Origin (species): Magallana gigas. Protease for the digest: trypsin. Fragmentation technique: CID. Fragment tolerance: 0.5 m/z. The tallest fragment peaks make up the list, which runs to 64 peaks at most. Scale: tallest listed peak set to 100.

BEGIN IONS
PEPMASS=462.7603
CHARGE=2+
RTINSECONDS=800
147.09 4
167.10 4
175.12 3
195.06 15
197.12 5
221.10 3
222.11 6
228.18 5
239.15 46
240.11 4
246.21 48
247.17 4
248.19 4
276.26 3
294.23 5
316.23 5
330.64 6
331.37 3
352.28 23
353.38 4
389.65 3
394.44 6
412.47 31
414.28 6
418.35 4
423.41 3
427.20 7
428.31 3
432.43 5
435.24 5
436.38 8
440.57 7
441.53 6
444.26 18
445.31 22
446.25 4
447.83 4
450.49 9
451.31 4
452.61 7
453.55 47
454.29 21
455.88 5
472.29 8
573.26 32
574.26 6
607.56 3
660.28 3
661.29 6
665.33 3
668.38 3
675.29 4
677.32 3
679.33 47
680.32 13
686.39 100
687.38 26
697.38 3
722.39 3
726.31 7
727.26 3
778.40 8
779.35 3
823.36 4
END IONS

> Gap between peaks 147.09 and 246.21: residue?
The gap comes to 99.12. The residue that fits is valine (V), residue mass 99.07.

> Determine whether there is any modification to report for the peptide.
None to report.

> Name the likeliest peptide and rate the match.
THITPEVK
Estimated confidence: 99%

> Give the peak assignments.
147.09  y1
221.10  b2-H2O
239.15  b2
246.21  y2
352.28  b3
353.38  b3+i
412.47  y7^2
435.24  b4-H2O
453.55  p-H2O^2
472.29  y4
573.26  y5
574.26  y5+i
661.29  b6-H2O
668.38  y6-H2O
679.33  b6
680.32  b6+i
686.39  y6
687.38  y6+i
778.40  b7
779.35  b7+i

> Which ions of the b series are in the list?
b2, b3, b6 and b7.

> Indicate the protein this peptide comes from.
protein-tyrosine-phosphatase (A0A8W8J8L1), residues 1040 to 1047; it is shared, with other genes numbering 4.

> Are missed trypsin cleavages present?
No.